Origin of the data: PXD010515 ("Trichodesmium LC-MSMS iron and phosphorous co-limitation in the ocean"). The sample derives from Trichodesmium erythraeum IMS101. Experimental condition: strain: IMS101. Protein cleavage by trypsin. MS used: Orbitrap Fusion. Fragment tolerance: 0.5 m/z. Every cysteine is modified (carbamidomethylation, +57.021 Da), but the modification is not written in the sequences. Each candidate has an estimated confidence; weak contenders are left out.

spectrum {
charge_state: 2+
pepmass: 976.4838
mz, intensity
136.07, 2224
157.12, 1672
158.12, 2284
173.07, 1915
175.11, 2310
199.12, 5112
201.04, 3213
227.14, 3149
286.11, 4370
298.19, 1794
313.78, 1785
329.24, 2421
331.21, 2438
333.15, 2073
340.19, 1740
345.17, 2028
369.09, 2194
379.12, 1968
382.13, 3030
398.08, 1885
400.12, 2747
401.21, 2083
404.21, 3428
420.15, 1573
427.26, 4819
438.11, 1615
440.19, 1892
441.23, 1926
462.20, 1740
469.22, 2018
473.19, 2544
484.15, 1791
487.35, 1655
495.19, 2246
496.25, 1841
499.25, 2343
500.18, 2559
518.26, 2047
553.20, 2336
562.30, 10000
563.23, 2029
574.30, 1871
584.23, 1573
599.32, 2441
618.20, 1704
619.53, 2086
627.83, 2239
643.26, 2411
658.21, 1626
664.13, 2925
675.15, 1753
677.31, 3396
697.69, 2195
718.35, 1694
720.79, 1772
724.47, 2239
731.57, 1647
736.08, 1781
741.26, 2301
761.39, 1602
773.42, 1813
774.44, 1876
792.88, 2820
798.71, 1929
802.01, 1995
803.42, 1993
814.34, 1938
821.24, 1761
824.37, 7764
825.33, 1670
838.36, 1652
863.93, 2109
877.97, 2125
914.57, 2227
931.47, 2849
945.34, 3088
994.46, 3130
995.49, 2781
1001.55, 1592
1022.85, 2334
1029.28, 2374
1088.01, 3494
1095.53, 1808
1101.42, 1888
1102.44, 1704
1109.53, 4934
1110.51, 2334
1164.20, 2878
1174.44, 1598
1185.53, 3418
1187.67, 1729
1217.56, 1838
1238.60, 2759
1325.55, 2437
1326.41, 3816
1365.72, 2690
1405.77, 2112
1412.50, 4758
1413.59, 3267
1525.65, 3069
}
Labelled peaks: 157.12 is y1-18 | 158.12 is y1-17 | 175.11 is y1 | 199.12 is a2 | 227.14 is b2 | 286.11 is y2-17 | 298.19 is b3 | 404.21 is y3 | 427.26 is b4 | 473.19 is y4-18 | 562.30 is y5 | 563.23 is y5 isotope | 599.32 is a6 | 677.31 is y6 | 824.37 is y7 | 994.46 is y9 | 1109.53 is y10 | 1238.60 is y11 | 1325.55 is y12 | 1412.50 is y13 | 1413.59 is y13 isotope | 1525.65 is y14
Peptide call: LLAELSSEN[Deamidated]GIFDASTQR (probable, 95%)
PTMs: deamidation on N9 | Monoisotopic mass: 1950.9535 Da | Precursor error: -0.2 ppm | Bond coverage: 13 of 17 | Source protein: Sulfotransferase (Tery_1487, Q115P9) | Location: 382-399 | Neutral mass: 1950.953 Da | Order not shown by the fragments: G10-I11, A14-S15, T16-Q17